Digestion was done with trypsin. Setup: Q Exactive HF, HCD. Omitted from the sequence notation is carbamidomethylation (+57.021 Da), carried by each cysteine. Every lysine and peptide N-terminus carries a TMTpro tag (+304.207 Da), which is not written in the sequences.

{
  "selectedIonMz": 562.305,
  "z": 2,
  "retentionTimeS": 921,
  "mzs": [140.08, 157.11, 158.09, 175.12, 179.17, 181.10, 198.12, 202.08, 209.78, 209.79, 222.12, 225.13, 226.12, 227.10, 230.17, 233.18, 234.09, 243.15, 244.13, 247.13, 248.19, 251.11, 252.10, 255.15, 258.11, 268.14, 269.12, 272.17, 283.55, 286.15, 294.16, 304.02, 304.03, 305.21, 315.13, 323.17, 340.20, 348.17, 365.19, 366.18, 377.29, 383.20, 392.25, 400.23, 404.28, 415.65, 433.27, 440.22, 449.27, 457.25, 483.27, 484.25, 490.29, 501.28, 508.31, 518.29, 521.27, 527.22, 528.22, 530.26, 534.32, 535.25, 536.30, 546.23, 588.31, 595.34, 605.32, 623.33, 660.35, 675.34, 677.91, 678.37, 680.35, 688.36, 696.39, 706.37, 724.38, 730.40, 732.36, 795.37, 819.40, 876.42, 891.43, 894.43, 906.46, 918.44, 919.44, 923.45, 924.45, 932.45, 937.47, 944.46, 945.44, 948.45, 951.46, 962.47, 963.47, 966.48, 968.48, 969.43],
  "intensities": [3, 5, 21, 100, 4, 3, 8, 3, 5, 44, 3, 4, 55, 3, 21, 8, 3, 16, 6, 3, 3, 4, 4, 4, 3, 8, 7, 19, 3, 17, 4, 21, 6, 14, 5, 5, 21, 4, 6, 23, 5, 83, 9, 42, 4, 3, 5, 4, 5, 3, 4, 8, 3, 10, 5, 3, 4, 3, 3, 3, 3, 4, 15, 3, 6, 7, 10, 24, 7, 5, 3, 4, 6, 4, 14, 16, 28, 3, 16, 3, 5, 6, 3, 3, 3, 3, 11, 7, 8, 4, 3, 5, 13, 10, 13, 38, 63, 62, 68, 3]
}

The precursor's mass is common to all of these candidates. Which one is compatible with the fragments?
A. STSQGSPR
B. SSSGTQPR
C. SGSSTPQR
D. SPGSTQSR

(C)

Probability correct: 0.99
Interpreted peaks:
157.11: y1-H2O
158.09: y1-NH3
175.12: y1
286.15: y2-NH3
305.21: tag ion
383.20: y3-NH3
392.25: b1
400.23: y3
449.27: b2
483.27: y4-H2O
484.25: y4-NH3
501.28: y4
508.31: a3
518.29: b3-H2O
536.30: b3
588.31: y5
595.34: a4
605.32: b4-H2O
623.33: b4
675.34: y6
696.39: a5
706.37: b5-H2O
724.38: b5
732.36: y7
932.45: b7-NH3